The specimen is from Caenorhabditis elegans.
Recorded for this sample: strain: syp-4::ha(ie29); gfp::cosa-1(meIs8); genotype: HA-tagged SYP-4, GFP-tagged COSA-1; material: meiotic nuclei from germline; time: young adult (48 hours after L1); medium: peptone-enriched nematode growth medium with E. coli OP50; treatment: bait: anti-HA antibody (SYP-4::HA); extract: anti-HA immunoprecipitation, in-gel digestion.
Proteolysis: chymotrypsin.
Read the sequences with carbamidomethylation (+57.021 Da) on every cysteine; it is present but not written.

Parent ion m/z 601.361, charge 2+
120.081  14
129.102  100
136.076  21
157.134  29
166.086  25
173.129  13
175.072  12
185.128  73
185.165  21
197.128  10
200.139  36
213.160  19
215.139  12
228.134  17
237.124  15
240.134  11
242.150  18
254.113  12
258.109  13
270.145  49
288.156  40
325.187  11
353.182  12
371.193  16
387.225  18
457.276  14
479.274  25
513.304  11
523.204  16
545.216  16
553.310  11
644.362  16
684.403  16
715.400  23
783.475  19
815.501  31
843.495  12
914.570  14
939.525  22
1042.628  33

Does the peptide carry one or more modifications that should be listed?
No, nothing to report.

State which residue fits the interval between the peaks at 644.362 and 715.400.
The spacing comes out at 71.038. That corresponds to alanine (A), residue mass 71.037.

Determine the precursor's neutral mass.
Using (m/z − 1.00728) × 2, the mass is 1200.707 Da.

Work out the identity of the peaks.
b(2)+ = 175.072 | b(3)-H2O+ = 270.145 | b(3)+ = 288.156 | b(4)+ = 387.225 | int KEAK = 457.276 | b(9)++ = 479.274 | b(6)+ = 644.362 | b(7)+ = 715.400 | y(7)+ = 815.501 | b(8)+ = 843.495 | y(8)+ = 914.570 | b(9)-H2O+ = 939.525

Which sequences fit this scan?
SSIVKEAKNIL
Probability correct: 99%

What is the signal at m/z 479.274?
m/z 479.274 is labelled b(9)++, which refers to the first 9 residues (SSIVKEAKN), charge 2+.

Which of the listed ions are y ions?
y7 and y8.

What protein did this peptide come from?
F-ATPase gamma subunit (CELE_Y69A2AR.18, Q95XJ0), residues 112 to 122.

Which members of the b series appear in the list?
b2, b3, b4, b6, b7, b8 and b9.